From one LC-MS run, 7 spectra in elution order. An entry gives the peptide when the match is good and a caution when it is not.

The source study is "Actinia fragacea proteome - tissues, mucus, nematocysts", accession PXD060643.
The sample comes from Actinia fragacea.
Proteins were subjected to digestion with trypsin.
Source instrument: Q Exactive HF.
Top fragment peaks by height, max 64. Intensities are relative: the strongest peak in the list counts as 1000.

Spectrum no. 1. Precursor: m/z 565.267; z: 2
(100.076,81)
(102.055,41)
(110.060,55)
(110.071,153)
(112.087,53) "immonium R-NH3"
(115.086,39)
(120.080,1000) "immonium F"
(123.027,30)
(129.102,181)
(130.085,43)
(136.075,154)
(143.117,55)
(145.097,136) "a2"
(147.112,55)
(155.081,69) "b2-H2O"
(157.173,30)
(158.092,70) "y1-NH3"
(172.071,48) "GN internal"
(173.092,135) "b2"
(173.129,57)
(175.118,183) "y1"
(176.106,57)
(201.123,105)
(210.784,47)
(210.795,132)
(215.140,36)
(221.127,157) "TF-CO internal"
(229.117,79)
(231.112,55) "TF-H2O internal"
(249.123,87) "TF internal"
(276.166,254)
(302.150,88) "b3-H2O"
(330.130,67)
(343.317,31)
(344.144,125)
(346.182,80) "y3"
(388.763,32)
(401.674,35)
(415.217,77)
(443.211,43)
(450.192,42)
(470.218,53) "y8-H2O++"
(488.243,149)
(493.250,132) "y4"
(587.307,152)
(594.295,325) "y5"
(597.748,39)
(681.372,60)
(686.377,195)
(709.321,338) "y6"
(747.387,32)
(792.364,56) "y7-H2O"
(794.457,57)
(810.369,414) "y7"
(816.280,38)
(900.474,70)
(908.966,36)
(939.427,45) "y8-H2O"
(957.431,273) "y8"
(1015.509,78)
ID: ATFTDTFGNR (prob. 99%)
Peptide ends: one end was not made by the enzyme

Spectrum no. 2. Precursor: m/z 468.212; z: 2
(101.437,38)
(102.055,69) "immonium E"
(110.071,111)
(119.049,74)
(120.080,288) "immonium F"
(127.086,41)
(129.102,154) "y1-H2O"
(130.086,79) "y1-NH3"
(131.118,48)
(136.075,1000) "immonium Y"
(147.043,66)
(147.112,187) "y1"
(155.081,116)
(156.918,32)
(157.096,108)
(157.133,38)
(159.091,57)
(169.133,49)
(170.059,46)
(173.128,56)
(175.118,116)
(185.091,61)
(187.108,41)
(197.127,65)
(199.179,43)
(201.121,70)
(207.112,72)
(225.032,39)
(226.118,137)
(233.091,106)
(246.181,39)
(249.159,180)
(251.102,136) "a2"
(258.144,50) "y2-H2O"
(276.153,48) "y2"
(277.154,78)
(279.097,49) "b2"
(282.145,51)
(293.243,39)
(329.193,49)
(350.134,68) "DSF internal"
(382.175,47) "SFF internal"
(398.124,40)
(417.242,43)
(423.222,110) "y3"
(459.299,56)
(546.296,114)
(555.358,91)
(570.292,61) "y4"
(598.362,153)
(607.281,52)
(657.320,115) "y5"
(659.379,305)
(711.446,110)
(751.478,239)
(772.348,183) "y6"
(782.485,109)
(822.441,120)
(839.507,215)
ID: YDSFFEK (prob. 99%)
Peptide ends: one end was not made by the enzyme

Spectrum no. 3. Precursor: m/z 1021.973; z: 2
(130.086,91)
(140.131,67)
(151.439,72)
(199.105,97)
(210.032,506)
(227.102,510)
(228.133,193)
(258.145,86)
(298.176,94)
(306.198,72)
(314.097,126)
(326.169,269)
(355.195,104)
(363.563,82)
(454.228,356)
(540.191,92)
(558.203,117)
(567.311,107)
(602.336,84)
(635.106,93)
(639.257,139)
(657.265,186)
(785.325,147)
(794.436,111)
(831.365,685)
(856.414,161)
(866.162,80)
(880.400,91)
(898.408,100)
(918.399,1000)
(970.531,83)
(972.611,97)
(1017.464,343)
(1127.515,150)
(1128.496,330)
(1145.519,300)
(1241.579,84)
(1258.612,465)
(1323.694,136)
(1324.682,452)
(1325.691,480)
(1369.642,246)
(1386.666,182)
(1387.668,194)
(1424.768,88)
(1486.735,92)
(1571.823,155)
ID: none found

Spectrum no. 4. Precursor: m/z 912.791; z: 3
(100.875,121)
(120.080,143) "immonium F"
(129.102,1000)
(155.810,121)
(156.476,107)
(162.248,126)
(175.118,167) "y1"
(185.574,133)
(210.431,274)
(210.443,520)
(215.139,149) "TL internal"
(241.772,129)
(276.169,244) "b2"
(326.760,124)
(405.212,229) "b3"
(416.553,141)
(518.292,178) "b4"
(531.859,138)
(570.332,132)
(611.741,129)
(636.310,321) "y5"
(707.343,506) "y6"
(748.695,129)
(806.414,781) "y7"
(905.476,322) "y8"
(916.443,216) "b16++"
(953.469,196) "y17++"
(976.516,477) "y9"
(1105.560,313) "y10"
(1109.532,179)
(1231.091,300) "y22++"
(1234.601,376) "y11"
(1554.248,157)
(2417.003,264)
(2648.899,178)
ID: FKELNQALQ[Deamidated]DADKEEAVVASC[Carbamidomethyl]TLR (prob. 55%); alternatively FKELN[Deamidated]QALQDADKEEAVVASC[Carbamidomethyl]TLR (prob. 25%); alternatively FKELNQ[Deamidated]ALQDADKEEAVVASC[Carbamidomethyl]TLR (prob. 10%)
These differ only in where the modification sits.

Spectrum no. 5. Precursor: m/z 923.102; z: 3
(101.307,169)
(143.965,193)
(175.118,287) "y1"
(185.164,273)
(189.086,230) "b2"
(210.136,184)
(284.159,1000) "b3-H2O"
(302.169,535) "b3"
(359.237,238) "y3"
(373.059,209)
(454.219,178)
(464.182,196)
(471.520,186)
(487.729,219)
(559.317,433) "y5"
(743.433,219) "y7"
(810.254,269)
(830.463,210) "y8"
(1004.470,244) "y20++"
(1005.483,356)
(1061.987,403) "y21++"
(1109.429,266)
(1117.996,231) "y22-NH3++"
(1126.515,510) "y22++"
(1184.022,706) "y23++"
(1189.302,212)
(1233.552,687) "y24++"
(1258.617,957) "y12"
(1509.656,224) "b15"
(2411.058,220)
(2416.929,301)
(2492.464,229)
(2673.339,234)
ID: TSLVDEDGNVIATGDPDTDSAIAEAIR with a sodium ion in place of a proton (+21.982 Da); the site is not settled (prob. 40%); alternatively none of these (prob. 60%)

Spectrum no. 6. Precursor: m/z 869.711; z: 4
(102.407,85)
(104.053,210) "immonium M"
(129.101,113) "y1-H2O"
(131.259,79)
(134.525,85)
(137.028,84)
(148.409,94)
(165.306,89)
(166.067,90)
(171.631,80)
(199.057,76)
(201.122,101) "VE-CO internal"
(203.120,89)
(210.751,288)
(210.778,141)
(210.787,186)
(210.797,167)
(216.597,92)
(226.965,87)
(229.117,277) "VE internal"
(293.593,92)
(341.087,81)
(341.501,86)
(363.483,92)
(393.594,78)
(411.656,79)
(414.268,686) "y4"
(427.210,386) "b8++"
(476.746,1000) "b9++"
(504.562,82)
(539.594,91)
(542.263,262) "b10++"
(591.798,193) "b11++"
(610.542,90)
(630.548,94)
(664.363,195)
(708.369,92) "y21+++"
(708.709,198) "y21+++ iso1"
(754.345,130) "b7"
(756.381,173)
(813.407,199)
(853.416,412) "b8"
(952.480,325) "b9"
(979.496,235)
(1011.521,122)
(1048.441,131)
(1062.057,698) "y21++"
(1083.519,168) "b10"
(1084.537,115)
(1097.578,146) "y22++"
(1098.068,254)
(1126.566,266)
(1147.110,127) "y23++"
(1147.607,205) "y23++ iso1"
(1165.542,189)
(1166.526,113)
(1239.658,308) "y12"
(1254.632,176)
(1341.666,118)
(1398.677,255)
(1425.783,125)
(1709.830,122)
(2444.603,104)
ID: HVEGSPFVVMVVAPESSNAIGKPC[Carbamidomethyl]GVGLEIPGLK via the M+1 peak (prob. 90%)

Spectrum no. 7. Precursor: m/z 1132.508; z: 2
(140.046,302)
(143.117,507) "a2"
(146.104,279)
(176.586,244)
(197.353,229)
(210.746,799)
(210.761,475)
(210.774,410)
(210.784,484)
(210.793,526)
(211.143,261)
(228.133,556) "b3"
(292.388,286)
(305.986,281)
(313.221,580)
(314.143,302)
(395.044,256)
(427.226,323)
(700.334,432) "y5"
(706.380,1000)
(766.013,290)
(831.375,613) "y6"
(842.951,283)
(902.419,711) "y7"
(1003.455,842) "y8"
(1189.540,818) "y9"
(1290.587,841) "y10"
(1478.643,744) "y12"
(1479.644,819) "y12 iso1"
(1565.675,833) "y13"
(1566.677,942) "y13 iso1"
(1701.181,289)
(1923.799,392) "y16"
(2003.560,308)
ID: AVGIDNESGMTWTAMNTYFR (prob. 99%)
Peptide ends: one end was not made by the enzyme